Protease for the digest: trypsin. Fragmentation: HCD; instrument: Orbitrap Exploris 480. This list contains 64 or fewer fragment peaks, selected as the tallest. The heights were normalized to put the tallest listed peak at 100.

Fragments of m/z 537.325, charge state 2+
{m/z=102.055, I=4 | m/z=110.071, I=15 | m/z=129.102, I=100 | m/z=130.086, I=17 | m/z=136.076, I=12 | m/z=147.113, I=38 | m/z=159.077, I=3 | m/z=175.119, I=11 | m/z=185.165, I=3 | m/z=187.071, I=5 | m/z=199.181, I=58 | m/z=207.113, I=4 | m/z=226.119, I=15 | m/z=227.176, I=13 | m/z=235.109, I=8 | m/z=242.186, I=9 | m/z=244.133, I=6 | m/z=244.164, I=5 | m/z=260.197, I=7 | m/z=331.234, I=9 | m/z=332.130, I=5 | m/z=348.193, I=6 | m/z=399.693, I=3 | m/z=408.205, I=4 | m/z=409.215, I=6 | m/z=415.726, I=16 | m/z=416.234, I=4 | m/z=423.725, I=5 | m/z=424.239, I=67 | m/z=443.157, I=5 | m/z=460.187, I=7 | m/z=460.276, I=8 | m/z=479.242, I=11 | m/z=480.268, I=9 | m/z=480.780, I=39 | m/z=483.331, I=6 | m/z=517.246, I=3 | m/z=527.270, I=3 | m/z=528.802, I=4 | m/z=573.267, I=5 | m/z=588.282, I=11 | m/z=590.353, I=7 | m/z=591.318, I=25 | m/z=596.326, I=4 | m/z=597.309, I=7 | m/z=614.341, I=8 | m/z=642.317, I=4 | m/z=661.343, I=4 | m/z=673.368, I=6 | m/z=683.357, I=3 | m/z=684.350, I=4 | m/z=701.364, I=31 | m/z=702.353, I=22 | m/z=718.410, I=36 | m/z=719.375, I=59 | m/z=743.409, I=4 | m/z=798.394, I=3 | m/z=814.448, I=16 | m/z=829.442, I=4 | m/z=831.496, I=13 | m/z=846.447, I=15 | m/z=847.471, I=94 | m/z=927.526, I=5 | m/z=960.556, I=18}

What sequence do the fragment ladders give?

Precursor (2+) at m/z 537.325: neutral mass 1072.635 Da.

For the y series, read from the C-terminus and start from water plus a proton (19.018):
y1 147.113: +128.095 = K
y2 260.197: +113.084 = L/I
y3 331.234: +71.037 = A
y4 460.276: +129.042 = E
y5 591.318: +131.042 = M
y6 719.375: +128.057 = Q
y7 847.471: +128.096 = K
y8 960.556: +113.085 = L/I
Delta (MH+ - last y): 113.09 = L/I

b fragments, read from the N-terminus, starting with one proton (1.007):
b2 227.176: +226.169 = possibly L/I + L/I
b4 483.331: +256.155 = a gap that fits K + Q (order open)
b6 743.409: +260.078 = a gap that fits E + M (order open)
b7 814.448: +71.039 = A
b8 927.526: +113.078 = L/I
Delta mass, final b ion to full peptide (MH+ minus water): 128.11 = K

Peptide matched to the spectrum: LLKQMEAIK, computed mass 1072.631 Da. The steps do not tell L from I, so the letters chosen there are not shown by the ladders.

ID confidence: high
Fragment annotation: 102.055 (imm(E)) | 129.102 (y1-H2O) | 130.086 (y1-NH3) | 147.113 (y1) | 199.181 (a2) | 227.176 (b2) | 242.186 (y2-H2O) | 260.197 (y2) | 331.234 (y3) | 332.130 (internal MEA) | 415.726 (y7-NH3^2+) | 424.239 (y7^2+) | 460.187 (internal QMEA) | 460.276 (y4) | 480.780 (y8^2+) | 483.331 (b4) | 517.246 (internal KQME) | 591.318 (y5) | 701.364 (y6-H2O) | 702.353 (y6-NH3) | 719.375 (y6) | 743.409 (b6) | 814.448 (b7) | 847.471 (y7) | 927.526 (b8) | 960.556 (y8)